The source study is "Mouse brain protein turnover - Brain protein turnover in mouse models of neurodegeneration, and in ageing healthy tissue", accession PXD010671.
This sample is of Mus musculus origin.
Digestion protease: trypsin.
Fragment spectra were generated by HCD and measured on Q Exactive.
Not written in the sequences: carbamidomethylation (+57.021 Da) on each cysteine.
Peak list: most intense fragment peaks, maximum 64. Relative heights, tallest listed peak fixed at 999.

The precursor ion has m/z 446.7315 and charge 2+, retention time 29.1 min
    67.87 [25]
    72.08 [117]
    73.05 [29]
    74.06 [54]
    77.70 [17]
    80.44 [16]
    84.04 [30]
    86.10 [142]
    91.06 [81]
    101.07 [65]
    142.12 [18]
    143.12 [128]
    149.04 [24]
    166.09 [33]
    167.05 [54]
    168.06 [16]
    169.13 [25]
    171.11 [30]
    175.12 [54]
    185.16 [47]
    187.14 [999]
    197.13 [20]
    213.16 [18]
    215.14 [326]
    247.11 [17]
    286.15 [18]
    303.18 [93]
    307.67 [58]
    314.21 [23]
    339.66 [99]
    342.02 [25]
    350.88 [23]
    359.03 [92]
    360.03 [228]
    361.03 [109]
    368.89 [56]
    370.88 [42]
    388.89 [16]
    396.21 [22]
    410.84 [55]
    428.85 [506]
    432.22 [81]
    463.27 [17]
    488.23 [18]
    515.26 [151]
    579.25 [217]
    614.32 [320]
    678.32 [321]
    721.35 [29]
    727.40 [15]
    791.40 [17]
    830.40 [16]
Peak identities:
m/z 72.08: imm. V
m/z 74.06: a1+
m/z 84.04: imm. E-H2O
m/z 86.10: imm. L/I
m/z 101.07: imm. Q
m/z 175.12: y1+
m/z 185.16: internal LV-CO
m/z 187.14: a2+
m/z 197.13: b2-H2O+
m/z 213.16: internal LV
m/z 215.14: b2+
m/z 247.11: internal VM[+15.9949]
m/z 286.15: y2-NH3+
m/z 303.18: y2+
m/z 307.67: y5-CH4SO++
m/z 314.21: b3+
m/z 339.66: y5++
m/z 396.21: y6++
m/z 432.22: y3+
m/z 515.26: y4-CH4SO+
m/z 579.25: y4+
m/z 614.32: y5-CH4SO+
m/z 678.32: y5+
Candidate: TLVM[+15.9949]EQR (prob. 0.99)
PTMs: oxidation on M4; Elemental formula: C36H65N11O13S; Theoretical neutral mass: 891.4484 Da; Precursor error: +0.0 ppm; Taxon: Mus musculus; Precursor neutral mass: 891.448 Da; Order taken from the database: none